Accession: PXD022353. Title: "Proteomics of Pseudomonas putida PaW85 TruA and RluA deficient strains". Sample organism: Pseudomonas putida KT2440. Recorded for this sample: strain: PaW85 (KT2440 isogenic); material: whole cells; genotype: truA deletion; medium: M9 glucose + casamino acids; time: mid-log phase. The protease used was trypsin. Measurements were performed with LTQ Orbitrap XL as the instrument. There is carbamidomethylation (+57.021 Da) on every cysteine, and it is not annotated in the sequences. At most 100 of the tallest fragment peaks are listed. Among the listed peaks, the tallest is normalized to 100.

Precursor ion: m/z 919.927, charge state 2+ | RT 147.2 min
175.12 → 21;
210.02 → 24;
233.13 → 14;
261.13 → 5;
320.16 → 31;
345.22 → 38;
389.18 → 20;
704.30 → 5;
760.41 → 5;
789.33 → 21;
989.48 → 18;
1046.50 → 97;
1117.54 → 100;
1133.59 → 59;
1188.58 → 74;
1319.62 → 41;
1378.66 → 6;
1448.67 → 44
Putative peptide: TAFAEMAAGNDNMAVAVR
Chance of being right: 0.99
Theoretical neutral mass: 1837.8451 Da; Share of listed intensity explained: 76%; Bonds covered: 10 of 17; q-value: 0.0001; Protein match: Phosphoenolpyruvate synthase (ppsA, Q88L53); Species: Pseudomonas putida; Measured neutral mass: 1837.839 Da; Residues whose order the peaks leave open: T1-F3, N10-D11, N12-V15, A16-V17
Marked peaks:
m/z 1117.54: y11
m/z 1046.50: y10
m/z 1188.58: y12
m/z 1448.67: y14
m/z 1319.62: y13
m/z 345.22: y3
m/z 320.16: b3
m/z 175.12: y1
m/z 989.48: y9
m/z 760.41: y7
m/z 704.30: b7-H2O